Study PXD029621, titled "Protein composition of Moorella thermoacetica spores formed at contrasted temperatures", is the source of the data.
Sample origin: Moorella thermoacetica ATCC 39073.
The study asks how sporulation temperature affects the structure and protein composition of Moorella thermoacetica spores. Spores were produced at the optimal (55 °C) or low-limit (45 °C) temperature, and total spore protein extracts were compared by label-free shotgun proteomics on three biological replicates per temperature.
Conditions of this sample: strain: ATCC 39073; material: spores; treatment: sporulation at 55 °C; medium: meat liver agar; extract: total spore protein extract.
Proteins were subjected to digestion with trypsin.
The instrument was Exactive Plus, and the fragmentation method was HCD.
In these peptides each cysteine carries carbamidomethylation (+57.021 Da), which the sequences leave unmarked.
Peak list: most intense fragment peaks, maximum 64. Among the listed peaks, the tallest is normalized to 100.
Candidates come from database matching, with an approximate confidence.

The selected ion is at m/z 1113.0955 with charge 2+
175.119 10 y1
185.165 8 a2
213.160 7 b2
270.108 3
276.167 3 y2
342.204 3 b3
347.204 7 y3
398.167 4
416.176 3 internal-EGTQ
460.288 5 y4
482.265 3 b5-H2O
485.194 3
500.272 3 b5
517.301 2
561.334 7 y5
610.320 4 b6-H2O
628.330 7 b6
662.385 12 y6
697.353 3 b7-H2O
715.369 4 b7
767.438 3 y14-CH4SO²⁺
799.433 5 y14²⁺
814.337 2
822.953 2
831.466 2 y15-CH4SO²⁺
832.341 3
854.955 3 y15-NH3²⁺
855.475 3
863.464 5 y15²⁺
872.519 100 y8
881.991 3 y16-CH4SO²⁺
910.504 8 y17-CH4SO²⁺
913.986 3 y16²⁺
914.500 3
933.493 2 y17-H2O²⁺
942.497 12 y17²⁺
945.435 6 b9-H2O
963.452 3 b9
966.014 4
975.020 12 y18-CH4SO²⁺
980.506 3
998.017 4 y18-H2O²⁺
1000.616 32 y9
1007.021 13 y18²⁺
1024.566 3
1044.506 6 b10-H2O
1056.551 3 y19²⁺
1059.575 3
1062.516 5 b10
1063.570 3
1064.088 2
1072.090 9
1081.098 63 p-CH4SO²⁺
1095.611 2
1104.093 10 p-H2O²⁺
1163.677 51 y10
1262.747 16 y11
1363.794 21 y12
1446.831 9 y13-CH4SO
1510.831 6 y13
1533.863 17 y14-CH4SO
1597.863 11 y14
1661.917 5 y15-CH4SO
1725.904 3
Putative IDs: {"IVEGTQSM(ox)TVYKPITTLATR": "99%"}
Modified residues: oxidation on M8; Chemical formula: C97H165N25O32S; Monoisotopic mass: 2224.1773 Da; Intensity explained: 90%; Bond coverage: 18 of 19; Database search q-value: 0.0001; Observed mass: 2224.176 Da